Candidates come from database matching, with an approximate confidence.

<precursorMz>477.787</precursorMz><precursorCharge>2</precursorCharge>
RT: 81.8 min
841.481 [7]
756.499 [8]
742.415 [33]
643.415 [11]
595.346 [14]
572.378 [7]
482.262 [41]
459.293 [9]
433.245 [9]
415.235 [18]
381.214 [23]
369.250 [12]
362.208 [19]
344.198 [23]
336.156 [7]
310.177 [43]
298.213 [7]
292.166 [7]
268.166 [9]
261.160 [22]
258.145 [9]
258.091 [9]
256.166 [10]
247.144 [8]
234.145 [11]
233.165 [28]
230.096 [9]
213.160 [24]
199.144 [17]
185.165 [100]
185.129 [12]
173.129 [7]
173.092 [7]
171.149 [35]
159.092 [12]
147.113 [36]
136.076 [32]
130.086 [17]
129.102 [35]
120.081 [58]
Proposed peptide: IVFITAYK
Estimated probability: 0.99
PTMs: none
Formula: C48H75N9O11
Backbone bonds with an ion: 7 of 7
Taxon: Fusobacterium nucleatum
Annotation: 120.081: imm. F | 129.102: y1-H2O | 130.086: y1-NH3 | 136.076: imm. Y | 147.113: y1 | 173.092: int(TA) | 185.165: a2 | 213.160: b2 | 233.165: int(FI-CO) | 247.144: int(VF) | 261.160: int(FI) | 292.166: y2-H2O | 310.177: y2 | 336.156: int(TAY) | 344.198: int(FIT-H2O) | 362.208: int(FIT) | 381.214: y3 | 433.245: int(FITA) | 482.262: y4 | 595.346: y5 | 742.415: y6 | 841.481: y7

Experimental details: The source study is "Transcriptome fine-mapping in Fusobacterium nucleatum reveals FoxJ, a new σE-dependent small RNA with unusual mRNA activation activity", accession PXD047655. The sample derives from Fusobacterium nucleatum subsp. nucleatum ATCC 23726. Recorded for this sample: strain: ATCC 23726; material: cells; genome: NZ_CP028109.1. For digestion, trypsin was used. The measurements used Orbitrap Fusion as the mass spectrometer and HCD for fragmentation.